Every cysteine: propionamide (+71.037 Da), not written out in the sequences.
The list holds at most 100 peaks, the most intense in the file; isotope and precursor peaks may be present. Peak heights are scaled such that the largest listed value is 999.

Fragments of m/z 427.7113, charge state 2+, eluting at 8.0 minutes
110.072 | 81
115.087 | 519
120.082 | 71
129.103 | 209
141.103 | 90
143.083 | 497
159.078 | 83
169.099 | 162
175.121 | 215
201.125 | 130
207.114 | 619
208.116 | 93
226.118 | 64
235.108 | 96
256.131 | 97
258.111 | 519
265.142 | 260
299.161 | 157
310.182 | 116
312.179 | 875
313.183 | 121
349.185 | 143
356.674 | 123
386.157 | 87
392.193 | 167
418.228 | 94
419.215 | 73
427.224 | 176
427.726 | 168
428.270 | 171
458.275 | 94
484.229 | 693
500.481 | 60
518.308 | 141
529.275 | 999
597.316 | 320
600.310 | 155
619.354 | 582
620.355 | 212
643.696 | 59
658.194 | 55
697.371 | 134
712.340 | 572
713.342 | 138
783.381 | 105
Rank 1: AADLGDHR
Estimated confidence: confident, 99%
Competing matches: none found
Mods: none
Cleavages seen: 6 of 7
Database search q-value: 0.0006
Source protein: Tetratricopeptide repeat protein (GFC01_03675, A0A6N7IN12)
Residues: 129-136
Measured neutral mass: 853.408 Da
Termini: one end was not made by the enzyme
Fragment matches: 110.072: immonium H; 115.087: a2+; 143.083: b2+; 175.121: y1+; 258.111: b3+; 299.161: y5++; 312.179: y2+; 313.183: y2+ iso1; 356.674: y6++; 392.193: y7++; 484.229: y4+; 597.316: y5+; 712.340: y6+; 713.342: y6+ iso1; 783.381: y7+

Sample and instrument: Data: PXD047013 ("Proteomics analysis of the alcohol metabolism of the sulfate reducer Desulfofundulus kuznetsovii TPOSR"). Origin (species): Desulfofundulus sp. TPOSR. Protease for the digest: trypsin. How were the spectra acquired? On Orbitrap Exploris 480, using HCD.